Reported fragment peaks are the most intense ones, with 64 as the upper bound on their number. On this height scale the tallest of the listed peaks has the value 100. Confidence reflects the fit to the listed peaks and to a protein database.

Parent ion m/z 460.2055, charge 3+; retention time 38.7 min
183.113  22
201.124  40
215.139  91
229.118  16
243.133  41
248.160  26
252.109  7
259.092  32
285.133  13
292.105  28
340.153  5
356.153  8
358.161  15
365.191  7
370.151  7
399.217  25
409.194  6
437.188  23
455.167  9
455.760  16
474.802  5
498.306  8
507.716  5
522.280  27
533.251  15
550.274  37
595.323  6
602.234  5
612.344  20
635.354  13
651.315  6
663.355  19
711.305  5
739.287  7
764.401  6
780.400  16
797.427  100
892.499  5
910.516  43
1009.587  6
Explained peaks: y3+ = 365.191; b3+ = 292.105; b4+ = 455.167; b5+ = 602.234; b6+ = 739.287; b6++ = 370.151; b8++ = 507.716
Plausible peptides: {"GN(-17.03)HYFHFQSMK": "40%", "something unlisted": "60%"}
Neutral mass: 1377.595 Da

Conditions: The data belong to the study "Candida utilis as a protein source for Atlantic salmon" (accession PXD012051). The biological source of the sample is Salmo salar. Sample details: material: blood plasma. Protein cleavage by trypsin. The peptides were measured on Q Exactive.